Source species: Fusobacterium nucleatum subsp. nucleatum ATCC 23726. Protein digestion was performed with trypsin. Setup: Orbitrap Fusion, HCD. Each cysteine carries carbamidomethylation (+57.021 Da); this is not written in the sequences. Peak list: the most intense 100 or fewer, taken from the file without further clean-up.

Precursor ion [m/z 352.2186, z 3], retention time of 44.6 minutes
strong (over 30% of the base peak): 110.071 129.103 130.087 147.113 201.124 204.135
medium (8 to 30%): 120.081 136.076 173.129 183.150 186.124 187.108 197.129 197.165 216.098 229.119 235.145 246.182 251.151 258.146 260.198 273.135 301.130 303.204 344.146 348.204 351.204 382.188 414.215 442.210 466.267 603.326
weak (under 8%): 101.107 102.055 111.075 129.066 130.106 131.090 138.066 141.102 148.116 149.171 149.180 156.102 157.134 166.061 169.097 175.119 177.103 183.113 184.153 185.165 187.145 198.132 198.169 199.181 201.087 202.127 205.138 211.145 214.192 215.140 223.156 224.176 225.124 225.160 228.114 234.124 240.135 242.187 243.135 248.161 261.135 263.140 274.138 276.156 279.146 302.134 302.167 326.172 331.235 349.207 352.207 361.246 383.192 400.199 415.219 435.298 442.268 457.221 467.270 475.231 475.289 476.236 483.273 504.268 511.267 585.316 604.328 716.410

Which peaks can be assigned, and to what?
m/z 101.107: a1
m/z 110.071: H immonium
m/z 111.075: H immonium M+1
m/z 129.103: y1-H2O
m/z 130.087: y1-NH3
m/z 130.106: y1-H2O M+1
m/z 131.090: y1-NH3 M+1
m/z 136.076: Y immonium
m/z 147.113: y1
m/z 148.116: y1 M+1
m/z 186.124: y2-H2O
m/z 187.108: y2-NH3
m/z 204.135: y2
m/z 205.138: y2 M+1
m/z 214.192: a2
m/z 224.176: b2-H2O
m/z 225.124: y4-NH3²⁺
m/z 225.160: b2-NH3
m/z 242.187: b2
m/z 302.167: y5²⁺
m/z 303.204: y3
m/z 348.204: internal PIH
m/z 349.207: internal PIH M+1
m/z 400.199: internal HYV
m/z 414.215: internal IHY
m/z 415.219: internal IHY M+1
m/z 435.298: b4-NH3
m/z 457.221: internal HYVG
m/z 466.267: y4
m/z 467.270: y4 M+1
m/z 511.267: internal PIHY
m/z 603.326: y5
m/z 604.328: y5 M+1
m/z 716.410: y6

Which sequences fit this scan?
1) KIPIHYVGK [99%]

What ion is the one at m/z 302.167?
The identity of the m/z 302.167 peak is y5²⁺: the last 5 residues (HYVGK), charge 2+.